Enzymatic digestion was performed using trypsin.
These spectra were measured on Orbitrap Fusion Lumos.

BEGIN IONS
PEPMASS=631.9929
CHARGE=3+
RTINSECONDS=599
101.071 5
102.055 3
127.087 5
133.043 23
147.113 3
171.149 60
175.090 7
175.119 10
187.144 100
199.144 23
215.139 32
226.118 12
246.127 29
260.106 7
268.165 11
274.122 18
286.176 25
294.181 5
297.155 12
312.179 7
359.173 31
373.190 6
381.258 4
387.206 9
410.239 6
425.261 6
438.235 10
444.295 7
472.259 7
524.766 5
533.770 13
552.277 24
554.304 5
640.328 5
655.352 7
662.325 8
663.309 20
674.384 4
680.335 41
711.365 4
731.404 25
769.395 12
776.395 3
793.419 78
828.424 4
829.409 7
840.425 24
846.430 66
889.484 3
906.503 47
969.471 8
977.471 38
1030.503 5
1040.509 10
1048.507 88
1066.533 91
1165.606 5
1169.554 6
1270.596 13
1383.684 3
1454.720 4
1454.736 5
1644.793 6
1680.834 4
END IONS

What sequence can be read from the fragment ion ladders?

In neutral form, the 3+ precursor at m/z 631.9929 has a mass of 1892.957 Da.

y ladder (C-terminus first), start = water + proton (19.018):
y1 175.119: +156.101 = R
y2 312.179: +137.060 = H
y3 425.261: +113.082 = L/I
y4 554.304: +129.043 = E
y5 655.352: +101.048 = T
y6 769.395: +114.043 = N
y7 840.425: +71.030 = A
y8 969.471: +129.046 = E
y9 1040.509: +71.038 = A
y10 1169.554: +129.045 = E
y11 1270.596: +101.042 = T
y12 1383.684: +113.088 = L/I
y13 1454.720: +71.036 = A
From the end of the y ladder to the whole peptide (MH+): 439.24 = an unresolved gap

These singly charged ions give only part of the sequence: [439.24 Da]ALTEAEANTELHR. I and L are not distinguished.

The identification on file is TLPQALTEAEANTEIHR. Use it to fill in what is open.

The gap of 439.24 is TLPQ, calculated 439.243.
Calculated mass 1892.959 Da; observed 1892.957 Da.

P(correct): 0.99
Assignments:
175.119 y1
312.179 y2
425.261 y3
554.304 y4
655.352 y5
769.395 y6
840.425 y7
969.471 y8
1040.509 y9
1169.554 y10
1270.596 y11
1383.684 y12
1454.720 y13
215.139 b2
294.181 b3-H2O
187.144 a2
268.165 int(ALT-H2O)
286.176 int(ALT)
297.155 int(PQA)
410.239 int(LPQA)
640.328 int(PQALTE)
101.071 immonium Q
102.055 immonium E